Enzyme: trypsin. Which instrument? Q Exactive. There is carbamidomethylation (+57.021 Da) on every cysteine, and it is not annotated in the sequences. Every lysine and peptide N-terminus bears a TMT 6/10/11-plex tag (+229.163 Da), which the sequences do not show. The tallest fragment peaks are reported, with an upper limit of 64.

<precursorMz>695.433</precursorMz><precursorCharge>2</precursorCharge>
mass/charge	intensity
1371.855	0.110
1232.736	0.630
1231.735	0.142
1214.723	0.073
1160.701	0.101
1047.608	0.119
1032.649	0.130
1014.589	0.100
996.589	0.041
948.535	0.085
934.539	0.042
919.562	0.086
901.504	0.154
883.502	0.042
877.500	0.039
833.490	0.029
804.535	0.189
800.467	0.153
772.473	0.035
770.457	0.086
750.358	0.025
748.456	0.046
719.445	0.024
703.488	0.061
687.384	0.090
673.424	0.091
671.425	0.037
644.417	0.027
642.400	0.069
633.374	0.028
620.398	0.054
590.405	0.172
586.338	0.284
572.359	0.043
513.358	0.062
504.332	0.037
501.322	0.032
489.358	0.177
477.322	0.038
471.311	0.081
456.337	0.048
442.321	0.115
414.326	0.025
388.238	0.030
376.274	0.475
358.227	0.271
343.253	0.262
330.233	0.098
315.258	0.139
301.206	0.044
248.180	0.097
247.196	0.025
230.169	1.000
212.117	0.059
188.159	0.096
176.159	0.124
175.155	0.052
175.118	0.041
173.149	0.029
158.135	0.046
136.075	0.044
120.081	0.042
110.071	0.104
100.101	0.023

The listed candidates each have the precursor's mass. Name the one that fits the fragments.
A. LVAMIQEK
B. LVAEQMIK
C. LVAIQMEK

LVAEQMIK, listed as B. Counting the matched b and y ions gives 9 for A, 14 for B and 8 for C.

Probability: 99%
Fragment matches:
230.169: whole tag
376.274: y(1)
343.253: b(1)
489.358: y(2)
901.504: b(6)
315.258: a(1)
1047.608: y(7)
442.321: b(2)
1014.589: b(7)
770.457: b(5)
948.535: y(6)
642.400: b(4)
513.358: b(3)
620.398: y(3)
748.456: y(4)
877.500: y(5)
414.326: a(2)